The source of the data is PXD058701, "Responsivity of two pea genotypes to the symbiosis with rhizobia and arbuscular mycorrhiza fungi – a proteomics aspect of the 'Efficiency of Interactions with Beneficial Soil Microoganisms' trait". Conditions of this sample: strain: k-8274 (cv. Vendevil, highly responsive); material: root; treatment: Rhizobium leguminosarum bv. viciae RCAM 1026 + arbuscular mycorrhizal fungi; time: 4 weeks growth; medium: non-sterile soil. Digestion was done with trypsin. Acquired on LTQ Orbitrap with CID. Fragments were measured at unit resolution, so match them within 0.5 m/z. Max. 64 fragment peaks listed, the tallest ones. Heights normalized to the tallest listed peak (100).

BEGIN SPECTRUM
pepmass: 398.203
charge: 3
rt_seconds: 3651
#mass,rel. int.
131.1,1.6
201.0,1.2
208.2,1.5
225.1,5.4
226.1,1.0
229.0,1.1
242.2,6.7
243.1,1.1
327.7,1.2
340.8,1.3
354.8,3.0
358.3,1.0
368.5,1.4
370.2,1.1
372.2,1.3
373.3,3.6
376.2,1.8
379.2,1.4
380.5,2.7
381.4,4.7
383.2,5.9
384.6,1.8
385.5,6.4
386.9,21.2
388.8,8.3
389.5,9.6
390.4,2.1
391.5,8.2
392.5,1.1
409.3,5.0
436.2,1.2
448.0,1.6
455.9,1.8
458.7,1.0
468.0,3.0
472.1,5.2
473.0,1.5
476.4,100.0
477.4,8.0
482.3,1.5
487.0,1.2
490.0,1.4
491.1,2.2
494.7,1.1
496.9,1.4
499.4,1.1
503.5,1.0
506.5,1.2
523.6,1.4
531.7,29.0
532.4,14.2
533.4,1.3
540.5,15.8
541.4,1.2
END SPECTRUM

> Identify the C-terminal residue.
Lysine [K].

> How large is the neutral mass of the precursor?
1191.587 Da, calculated as (m/z − 1.00728) × 3.

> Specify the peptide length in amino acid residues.
Length: 10 residues.

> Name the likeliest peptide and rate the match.
LQGENFDKNK [0.99]

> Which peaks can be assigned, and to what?
y3 = 389.5 | y6 2+ = 383.2 | y8 2+ = 476.4 | y9 2+ = 540.5 | b2 = 242.2 | b2-NH3 = 225.1 | y9-H2O 2+ or y9-NH3 2+ = 531.7 | y3 isotope = 390.4

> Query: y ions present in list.
y3, y6, y8 and y9.

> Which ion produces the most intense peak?
At m/z 476.4 the ion is y8 2+, which denotes the last 8 residues (GENFDKNK), charge 2+.

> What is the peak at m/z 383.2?
The peak at m/z 383.2 is the ion y6 2+, which here means the last 6 residues (NFDKNK), charge 2+.

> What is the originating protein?
Palmitoyltransferase akr1 (KIW84_030339, A0A9D4XPC9, Pisum sativum), residues 260 to 269.